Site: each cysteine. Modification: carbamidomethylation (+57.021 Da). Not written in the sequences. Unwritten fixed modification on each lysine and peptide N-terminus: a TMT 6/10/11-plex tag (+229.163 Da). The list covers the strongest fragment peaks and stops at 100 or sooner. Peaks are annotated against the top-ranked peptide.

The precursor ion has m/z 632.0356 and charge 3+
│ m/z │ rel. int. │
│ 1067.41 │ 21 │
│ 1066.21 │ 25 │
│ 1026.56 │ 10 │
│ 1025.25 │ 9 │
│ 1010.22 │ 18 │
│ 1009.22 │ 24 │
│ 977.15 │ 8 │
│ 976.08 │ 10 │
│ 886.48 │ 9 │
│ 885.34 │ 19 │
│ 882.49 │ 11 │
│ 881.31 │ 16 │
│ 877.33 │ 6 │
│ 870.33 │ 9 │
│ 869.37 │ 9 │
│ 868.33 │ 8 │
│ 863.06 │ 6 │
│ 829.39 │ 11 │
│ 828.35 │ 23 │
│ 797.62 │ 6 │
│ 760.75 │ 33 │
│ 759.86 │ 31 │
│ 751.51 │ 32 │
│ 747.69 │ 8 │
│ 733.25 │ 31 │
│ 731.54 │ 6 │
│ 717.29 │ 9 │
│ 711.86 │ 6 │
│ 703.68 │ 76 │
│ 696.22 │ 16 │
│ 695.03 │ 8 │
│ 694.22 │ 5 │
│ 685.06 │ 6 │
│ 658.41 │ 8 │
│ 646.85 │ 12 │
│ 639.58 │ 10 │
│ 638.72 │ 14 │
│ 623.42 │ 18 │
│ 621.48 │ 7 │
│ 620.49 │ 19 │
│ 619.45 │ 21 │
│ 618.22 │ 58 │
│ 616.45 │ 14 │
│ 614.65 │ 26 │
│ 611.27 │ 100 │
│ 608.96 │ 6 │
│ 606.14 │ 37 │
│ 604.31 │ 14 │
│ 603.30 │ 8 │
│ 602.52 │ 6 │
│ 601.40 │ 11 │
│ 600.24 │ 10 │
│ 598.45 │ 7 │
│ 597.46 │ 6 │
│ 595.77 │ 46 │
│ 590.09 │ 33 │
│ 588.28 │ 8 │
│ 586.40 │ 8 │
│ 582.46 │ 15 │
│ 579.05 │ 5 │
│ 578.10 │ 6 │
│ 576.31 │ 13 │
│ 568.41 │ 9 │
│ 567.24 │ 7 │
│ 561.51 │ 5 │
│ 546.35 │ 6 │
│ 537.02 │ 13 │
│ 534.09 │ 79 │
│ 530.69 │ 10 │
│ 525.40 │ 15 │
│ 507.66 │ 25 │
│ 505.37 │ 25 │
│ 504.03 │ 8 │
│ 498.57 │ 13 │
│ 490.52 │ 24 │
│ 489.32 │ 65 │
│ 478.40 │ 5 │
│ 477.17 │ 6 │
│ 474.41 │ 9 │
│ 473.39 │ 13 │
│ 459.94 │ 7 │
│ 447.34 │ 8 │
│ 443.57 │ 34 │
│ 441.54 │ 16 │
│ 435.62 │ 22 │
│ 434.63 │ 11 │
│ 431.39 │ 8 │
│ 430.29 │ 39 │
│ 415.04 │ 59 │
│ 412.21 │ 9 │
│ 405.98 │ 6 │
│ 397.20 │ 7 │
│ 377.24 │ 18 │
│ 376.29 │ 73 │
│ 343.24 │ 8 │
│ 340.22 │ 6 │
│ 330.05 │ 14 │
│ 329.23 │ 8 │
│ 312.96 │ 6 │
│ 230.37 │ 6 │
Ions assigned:
534.09 → b8²⁺
703.68 → b11²⁺
376.29 → y1
489.32 → y2
618.22 → y3
430.29 → b2
606.14 → b4-H2O
443.57 → y6²⁺
733.25 → y11²⁺
759.86 → b12²⁺
1066.21 → b8
505.37 → b7²⁺
490.52 → y2 iso1
1009.22 → b7
828.35 → y5
1067.41 → b8 iso1
885.34 → y6
377.24 → y1 iso1
1010.22 → b7 iso1
881.31 → b6
582.46 → b9²⁺
638.72 → b10²⁺
829.39 → y5 iso1
882.49 → b6 iso1
600.24 → y3-H2O
886.48 → y6 iso1
412.21 → b2-H2O
343.24 → b1
431.39 → b2 iso1
694.22 → b11-H2O²⁺
Ranked matches:
#1 ISPPPCQGPIEIK - 99%
Precursor error: +2.6 ppm | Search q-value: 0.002 | Protein's organism: Homo sapiens | Measured neutral mass: 1893.085 Da | Peptide ends: one end was not made by the enzyme | Stretches of unproven order: P3-C6

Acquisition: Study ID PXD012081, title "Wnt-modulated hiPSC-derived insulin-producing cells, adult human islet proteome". Material from Homo sapiens was analysed. Sample details: run type: fraction series; material: hiPSC-derived pancreatic endocrine cells and adult pancreatic islets (mixed in TMT pool); extract: basic pH reversed-phase peptide fraction. Cleaved with trypsin. Which instrument and fragmentation? Orbitrap Fusion and CID. Fragments were measured at unit resolution, so match them within 0.5 m/z.